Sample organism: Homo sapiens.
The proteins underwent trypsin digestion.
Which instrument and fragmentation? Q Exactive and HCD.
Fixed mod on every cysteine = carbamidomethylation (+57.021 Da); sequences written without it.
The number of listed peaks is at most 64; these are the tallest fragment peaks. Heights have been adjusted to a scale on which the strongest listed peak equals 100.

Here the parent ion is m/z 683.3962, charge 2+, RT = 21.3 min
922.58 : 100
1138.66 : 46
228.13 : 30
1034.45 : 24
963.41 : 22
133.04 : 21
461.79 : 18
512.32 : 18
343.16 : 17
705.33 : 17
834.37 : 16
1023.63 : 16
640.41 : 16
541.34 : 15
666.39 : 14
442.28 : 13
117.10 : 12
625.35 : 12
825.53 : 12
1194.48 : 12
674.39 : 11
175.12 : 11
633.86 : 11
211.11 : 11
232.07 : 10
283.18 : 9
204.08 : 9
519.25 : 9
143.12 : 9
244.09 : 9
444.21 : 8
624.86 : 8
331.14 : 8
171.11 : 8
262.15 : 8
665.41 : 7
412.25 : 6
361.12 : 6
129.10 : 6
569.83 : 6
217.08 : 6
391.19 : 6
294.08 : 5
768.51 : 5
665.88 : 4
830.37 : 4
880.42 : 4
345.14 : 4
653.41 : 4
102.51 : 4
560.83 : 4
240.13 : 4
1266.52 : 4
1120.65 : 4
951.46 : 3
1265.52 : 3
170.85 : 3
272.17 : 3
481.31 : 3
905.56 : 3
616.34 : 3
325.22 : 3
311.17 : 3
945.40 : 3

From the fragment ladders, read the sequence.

Precursor at m/z 683.3962 and 2+, hence neutral mass 1364.778 Da.

The y series goes from the C-terminus, and its starting value is water plus a proton (19.018):
y1 175.12: +156.10 = R
y(n) 442.28: +267.16 = residues not identified by this step
y(n) 541.34: +99.06 = V
y(n) 640.41: +99.07 = V
y(n) 768.51: +128.10 = K
y(n) 825.53: +57.02 = G
y(n) 922.58: +97.05 = P
y(n) 1023.63: +101.05 = T
y(n) 1138.66: +115.03 = D
Subtract the last y ion from the whole peptide (MH+): 227.13 = possibly A + R, or L/I + N, or Q + V

With a proton (1.007) as the starting point, the b ladder from the N-terminus reads:
b2 228.13: +227.12 = possibly A + R, or L/I + N, or Q + V
b3 343.16: +115.03 = D
b4 444.21: +101.05 = T

Partial sequence: {227.12}DTPGKVV{267.16}R.

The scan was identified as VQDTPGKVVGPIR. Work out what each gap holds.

227.12 Da is VQ, whose residues add up to 227.127.
267.16 Da is GPI, whose residues add up to 267.158.
Its calculated mass is 1364.778 Da, and the precursor gives 1364.778.

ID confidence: 99%
Fragment ions: 922.58 y9+, 1138.66 y11+, 228.13 b2+, 461.79 y9++, 512.32 y10++, 343.16 b3+, 1023.63 y10+, 640.41 y6+, 541.34 y5+, 442.28 y4+, 625.35 y12-NH3++, 825.53 y8+, 674.39 precursor-H2O++, 175.12 y1+, 633.86 y12++, 211.11 b2-NH3+, 283.18 int PGK, 244.09 int QD, 444.21 b4+, 624.86 y12-H2O++, 569.83 y11++, 217.08 int DT, 768.51 y7+, 345.14 int QDT, 560.83 y11-H2O++, 1120.65 y11-H2O+, 481.31 int PGKVV, 905.56 y9-NH3+
Likely co-fragmented peptide: VACAEEWQESR/2 at m/z 682.80, with 171.11 b2+, 262.15 y2+, 331.14 b3+, 391.19 y3+, 519.25 y4+, 705.33 y5+, 834.37 y6+, 963.41 y7+, 1034.45 y8+, 1194.48 y9+, 1265.52 y10+